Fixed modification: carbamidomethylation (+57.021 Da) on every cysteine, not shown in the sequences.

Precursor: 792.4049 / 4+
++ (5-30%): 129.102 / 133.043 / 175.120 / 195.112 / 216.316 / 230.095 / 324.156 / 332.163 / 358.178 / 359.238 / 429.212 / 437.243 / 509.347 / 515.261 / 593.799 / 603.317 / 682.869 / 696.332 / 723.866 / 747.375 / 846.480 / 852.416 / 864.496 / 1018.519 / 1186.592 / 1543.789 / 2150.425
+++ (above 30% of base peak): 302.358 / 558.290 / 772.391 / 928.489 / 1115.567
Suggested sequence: KLGPLQGSM[Oxidation]PPELVCPPYAPGETKEDIAR
ID confidence: probable
Next best: none found
Molecular formula: C139H224N36O44S2; Monoisotopic mass: 3165.5839 Da; Protein: L-lactate dehydrogenase (cytochrome) (CYB2, P00175); Residues: 160-188; Protein's organism: Saccharomyces cerevisiae; Observed mass: 3165.590 Da; Residues whose order the peaks leave open: K1-L5, Q6-M9, P10-L13, P17-Y18, G21-K24, E25-D26, I27-A28
Marked peaks: Imm-C(cam) at 133.043, y1 at 175.120, int(PP) at 195.112, int(PPE) at 324.156, int(PYA) at 332.163, int(PPY) at 358.178, y3 at 359.238, int(PPYA) at 429.212, int(PPEL) at 437.243, b5 at 509.347, y14^3 at 515.261, y10^2 at 558.290, y11^2 at 593.799, y5 at 603.317, b13^2 at 682.869, y13^2 at 723.866, y14^2 at 772.391, y15^2 at 852.416, b9-CH4SO at 864.496, b9 at 928.489, y9 at 1018.519, y10 at 1115.567, y11 at 1186.592, y14 at 1543.789

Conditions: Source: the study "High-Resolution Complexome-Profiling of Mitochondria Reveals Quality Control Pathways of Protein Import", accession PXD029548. organism=Saccharomyces cerevisiae. Sample details: material: isolated mitochondria; extract: digitonin-solubilised protein complexes, blue native gel slice; fraction: gel slice 113. Protein cleavage by trypsin. Instrument for these spectra: Orbitrap Exploris 480.